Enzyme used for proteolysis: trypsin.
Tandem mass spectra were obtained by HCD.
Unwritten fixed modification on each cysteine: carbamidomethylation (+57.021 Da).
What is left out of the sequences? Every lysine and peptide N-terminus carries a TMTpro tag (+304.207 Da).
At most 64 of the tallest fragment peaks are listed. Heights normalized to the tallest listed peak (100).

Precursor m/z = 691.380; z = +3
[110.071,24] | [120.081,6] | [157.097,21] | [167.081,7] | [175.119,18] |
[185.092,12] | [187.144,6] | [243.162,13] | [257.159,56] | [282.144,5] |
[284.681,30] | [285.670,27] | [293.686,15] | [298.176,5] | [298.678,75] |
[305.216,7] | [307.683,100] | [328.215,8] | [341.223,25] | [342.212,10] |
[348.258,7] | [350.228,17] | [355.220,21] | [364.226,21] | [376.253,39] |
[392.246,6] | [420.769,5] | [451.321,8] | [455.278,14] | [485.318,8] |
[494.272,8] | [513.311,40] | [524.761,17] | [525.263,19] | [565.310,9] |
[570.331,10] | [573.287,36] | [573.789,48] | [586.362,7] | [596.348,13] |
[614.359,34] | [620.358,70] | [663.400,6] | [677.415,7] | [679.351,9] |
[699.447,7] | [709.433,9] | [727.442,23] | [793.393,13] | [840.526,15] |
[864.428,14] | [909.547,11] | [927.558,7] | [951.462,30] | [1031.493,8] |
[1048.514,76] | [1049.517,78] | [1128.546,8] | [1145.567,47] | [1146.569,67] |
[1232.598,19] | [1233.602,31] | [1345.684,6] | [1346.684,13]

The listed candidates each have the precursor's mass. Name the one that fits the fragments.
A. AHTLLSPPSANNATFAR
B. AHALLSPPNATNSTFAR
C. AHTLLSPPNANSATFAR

Choose A, AHTLLSPPSANNATFAR. Matching b and y ions: 23 for A, 5 for B and 20 for C.

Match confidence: near certain, 99%
Fragment annotation: 175.12 (y1) | 494.27 (y4) | 565.31 (y5) | 679.35 (y6) | 793.39 (y7) | 864.43 (y8) | 951.46 (y9) | 1048.51 (y10) | 524.76 (y10++) | 1145.57 (y11) | 573.29 (y11++) | 1232.60 (y12) | 1345.68 (y13) | 376.25 (b1) | 513.31 (b2) | 257.16 (b2++) | 614.36 (b3) | 307.68 (b3++) | 727.44 (b4) | 364.23 (b4++) | 840.53 (b5) | 420.77 (b5++) | 927.56 (b6) | 1031.49 (y10-NH3) | 1128.55 (y11-NH3) | 596.35 (b3-H2O) | 298.68 (b3-H2O++) | 709.43 (b4-H2O) | 355.22 (b4-H2O++) | 909.55 (b6-H2O) | 455.28 (b6-H2O++) | 348.26 (a1) | 485.32 (a2) | 586.36 (a3) | 699.45 (a4) | 157.10 (internal SP-CO) | 167.08 (internal SP-H2O) | 185.09 (internal SP) | 282.14 (internal SPP) | 298.18 (internal LSP) | 110.07 (imm H) | 120.08 (imm F) | 305.22 (tag ion) | 525.26 (y10++ isotope) | 573.79 (y11++ isotope) | 1049.52 (y10 isotope)